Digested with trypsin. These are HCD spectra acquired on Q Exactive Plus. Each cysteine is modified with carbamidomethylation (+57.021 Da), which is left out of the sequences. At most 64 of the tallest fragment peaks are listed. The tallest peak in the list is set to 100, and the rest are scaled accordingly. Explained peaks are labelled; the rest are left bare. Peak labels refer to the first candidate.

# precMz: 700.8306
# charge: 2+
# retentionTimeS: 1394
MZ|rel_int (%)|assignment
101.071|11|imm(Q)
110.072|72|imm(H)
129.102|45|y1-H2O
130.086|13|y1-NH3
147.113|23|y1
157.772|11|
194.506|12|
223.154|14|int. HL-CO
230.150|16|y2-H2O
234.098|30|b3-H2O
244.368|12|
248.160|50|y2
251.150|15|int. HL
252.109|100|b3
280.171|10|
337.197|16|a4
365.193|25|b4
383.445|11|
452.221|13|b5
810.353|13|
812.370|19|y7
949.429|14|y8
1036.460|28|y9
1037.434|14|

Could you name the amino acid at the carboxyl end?
Lysine (K)

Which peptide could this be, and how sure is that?
GGHLSHGYQTDTK (confidence 0.99)

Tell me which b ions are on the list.
b3, b4 and b5.

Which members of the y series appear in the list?
y1, y2, y7, y8 and y9.

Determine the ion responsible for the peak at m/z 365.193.
mz=365.193; ion=b4; description=the first 4 residues (GGHL), charge 1+